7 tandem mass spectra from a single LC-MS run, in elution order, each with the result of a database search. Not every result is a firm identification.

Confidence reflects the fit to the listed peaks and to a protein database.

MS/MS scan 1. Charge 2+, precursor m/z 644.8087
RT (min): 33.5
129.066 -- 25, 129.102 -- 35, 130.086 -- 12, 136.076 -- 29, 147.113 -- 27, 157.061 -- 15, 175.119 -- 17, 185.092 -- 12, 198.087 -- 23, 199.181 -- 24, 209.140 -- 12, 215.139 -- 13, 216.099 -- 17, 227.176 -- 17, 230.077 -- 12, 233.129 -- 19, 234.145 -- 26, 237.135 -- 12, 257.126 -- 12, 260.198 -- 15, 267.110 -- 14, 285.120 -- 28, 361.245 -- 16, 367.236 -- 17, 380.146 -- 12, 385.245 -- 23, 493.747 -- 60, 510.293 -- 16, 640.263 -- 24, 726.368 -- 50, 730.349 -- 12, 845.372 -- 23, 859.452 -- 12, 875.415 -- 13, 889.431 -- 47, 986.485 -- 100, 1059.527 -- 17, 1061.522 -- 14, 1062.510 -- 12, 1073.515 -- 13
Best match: AGSSPYSEYISK 99%
Mods: none | Theoretical neutral mass: 1287.5983 Da | Termini: one end was not made by the enzyme
Assignments:
m/z 986.485: y8
m/z 493.747: y8²⁺
m/z 726.368: y6
m/z 889.431: y7
m/z 129.102: y1-H2O
m/z 136.076: immonium Y
m/z 285.120: b4-H2O
m/z 147.113: y1
m/z 234.145: y2
m/z 129.066: b2
m/z 640.263: int PYSEY
m/z 198.087: b3-H2O
m/z 216.099: b3
m/z 510.293: y4
m/z 1073.515: y9
m/z 130.086: y1-NH3
m/z 380.146: int YSE
m/z 185.092: int SP

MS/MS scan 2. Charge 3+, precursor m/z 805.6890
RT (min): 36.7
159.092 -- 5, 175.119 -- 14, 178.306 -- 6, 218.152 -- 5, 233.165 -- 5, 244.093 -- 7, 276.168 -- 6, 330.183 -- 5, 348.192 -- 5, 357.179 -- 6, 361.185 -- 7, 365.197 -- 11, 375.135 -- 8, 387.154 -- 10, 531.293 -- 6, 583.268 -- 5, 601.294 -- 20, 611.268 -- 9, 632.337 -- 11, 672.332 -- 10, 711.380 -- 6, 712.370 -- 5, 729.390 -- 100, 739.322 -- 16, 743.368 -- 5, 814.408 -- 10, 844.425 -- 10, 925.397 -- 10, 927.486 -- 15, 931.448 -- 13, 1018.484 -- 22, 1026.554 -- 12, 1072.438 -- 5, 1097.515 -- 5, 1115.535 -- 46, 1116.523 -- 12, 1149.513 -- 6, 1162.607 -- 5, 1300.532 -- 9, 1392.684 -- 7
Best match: not identified

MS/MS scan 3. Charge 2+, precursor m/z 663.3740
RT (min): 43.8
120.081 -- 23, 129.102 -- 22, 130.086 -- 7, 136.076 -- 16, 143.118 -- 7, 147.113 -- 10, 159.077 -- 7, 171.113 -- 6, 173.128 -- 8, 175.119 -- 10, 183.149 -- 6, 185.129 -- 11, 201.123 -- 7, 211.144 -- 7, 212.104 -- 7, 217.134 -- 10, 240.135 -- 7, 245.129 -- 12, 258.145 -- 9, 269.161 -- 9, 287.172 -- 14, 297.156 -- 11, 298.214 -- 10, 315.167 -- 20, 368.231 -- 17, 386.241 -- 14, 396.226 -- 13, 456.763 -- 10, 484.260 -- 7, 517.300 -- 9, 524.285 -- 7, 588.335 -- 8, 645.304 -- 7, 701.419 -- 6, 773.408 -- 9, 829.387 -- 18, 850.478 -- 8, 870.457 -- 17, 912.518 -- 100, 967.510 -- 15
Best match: LALVVPHFEDGK selected as M+1 55%; alternatively VAELPGAVEALQK selected as M+1 15%
More than one peptide fits the precursor and some of the fragments.
Assignments (first sequence):
m/z 120.081: immonium F
m/z 129.102: y1-H2O
m/z 829.387: y7
m/z 185.129: b2
m/z 147.113: y1
m/z 298.214: b3
m/z 130.086: y1-NH3

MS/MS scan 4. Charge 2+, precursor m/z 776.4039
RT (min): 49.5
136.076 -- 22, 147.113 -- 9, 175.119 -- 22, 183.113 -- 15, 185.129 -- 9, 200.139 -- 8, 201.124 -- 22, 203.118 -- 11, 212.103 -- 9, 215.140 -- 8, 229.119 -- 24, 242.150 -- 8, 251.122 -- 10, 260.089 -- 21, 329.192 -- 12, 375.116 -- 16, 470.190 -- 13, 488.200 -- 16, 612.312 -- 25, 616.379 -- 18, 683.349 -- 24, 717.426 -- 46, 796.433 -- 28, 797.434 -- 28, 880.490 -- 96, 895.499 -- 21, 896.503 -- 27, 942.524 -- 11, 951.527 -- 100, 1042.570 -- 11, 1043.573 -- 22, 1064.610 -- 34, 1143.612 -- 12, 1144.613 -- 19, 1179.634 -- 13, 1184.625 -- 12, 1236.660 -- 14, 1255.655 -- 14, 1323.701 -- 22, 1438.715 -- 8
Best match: FMQTFVLAPGEGPR selected as M+2 99%
Mods: none | Theoretical neutral mass: 1548.7759 Da
Assignments:
m/z 797.434: y8 iso1
m/z 796.433: y8
m/z 896.503: y9 iso1
m/z 612.312: y6
m/z 683.349: y7
m/z 1043.573: y10 iso1
m/z 175.119: y1
m/z 895.499: y9
m/z 1144.613: y11 iso1
m/z 329.192: y3
m/z 1143.612: y11
m/z 1042.570: y10
m/z 251.122: a2

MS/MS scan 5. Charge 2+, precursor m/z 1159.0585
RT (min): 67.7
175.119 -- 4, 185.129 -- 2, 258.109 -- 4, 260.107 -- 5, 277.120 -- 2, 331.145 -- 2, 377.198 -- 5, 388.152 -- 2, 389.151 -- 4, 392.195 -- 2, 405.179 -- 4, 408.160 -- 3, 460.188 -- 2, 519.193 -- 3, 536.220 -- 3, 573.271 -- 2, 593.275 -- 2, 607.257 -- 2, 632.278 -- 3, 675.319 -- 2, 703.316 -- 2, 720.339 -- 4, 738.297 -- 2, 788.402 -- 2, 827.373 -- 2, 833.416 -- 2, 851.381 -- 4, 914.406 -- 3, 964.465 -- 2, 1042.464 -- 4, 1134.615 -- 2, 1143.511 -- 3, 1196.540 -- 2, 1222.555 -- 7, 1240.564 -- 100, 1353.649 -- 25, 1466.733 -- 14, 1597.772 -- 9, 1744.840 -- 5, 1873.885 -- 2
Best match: LAMQEFMILPVGASSFAEAM[Oxidation]R selected as M+2 90%
Mods: oxidation on M20 | Theoretical neutral mass: 2314.1160 Da
Assignments:
m/z 1042.464: y10
m/z 851.381: b7
m/z 720.339: b6
m/z 175.119: y1
m/z 914.406: y8
m/z 573.271: b5
m/z 593.275: y5
m/z 703.316: b6-NH3
m/z 827.373: y7
m/z 964.465: b8
m/z 185.129: b2

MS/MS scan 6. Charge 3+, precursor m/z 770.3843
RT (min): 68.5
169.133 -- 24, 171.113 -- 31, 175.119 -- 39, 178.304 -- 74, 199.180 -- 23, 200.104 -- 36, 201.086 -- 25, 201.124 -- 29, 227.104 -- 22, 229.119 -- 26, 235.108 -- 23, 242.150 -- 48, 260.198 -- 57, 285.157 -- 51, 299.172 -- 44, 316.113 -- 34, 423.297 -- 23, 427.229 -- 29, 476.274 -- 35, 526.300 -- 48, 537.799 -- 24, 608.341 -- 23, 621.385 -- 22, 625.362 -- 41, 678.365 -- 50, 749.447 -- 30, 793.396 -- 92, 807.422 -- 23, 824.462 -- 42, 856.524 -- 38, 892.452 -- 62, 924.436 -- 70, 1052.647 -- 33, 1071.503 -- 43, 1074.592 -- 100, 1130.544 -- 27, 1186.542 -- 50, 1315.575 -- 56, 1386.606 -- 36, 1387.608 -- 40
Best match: unassigned

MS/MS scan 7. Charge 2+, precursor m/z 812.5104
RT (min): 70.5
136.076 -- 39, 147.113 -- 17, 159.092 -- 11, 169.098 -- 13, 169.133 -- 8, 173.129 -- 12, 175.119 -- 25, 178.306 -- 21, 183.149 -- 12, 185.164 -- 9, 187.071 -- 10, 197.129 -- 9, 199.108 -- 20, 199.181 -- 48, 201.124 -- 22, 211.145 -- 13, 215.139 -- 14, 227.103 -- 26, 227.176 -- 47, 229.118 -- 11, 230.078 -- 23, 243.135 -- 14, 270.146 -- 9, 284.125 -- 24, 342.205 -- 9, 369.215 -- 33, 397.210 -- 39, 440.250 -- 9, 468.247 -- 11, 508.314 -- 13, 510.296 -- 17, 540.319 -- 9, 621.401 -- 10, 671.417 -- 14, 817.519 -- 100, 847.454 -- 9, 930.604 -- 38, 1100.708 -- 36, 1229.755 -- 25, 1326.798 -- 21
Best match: LIAPEGIIPVLTFLK 99%
Mods: none | Theoretical neutral mass: 1623.0011 Da | Termini: one end was not made by the enzyme
Assignments:
m/z 817.519: y7
m/z 199.181: a2
m/z 227.176: b2
m/z 397.210: int PEGI
m/z 930.604: y8
m/z 1100.708: y10
m/z 227.103: int PE
m/z 1229.755: y11
m/z 284.125: int PEG
m/z 1326.798: y12
m/z 199.108: int PE-CO
m/z 510.296: int PEGII
m/z 147.113: y1
m/z 215.139: int LT
m/z 671.417: int PVLTFL
m/z 169.098: int AP
m/z 508.314: y4
m/z 211.145: int IP
m/z 183.149: int IP-CO
m/z 187.071: int EG
m/z 621.401: y5
m/z 197.129: int PV
m/z 169.133: int PV-CO

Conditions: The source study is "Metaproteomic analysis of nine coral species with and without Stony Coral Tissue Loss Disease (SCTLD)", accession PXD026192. Experimental condition: organism: Pseudodiploria clivosa; material: coral nubbin (tissue with skeleton). The protease used was trypsin. Acquisition instrument: Orbitrap Fusion Lumos.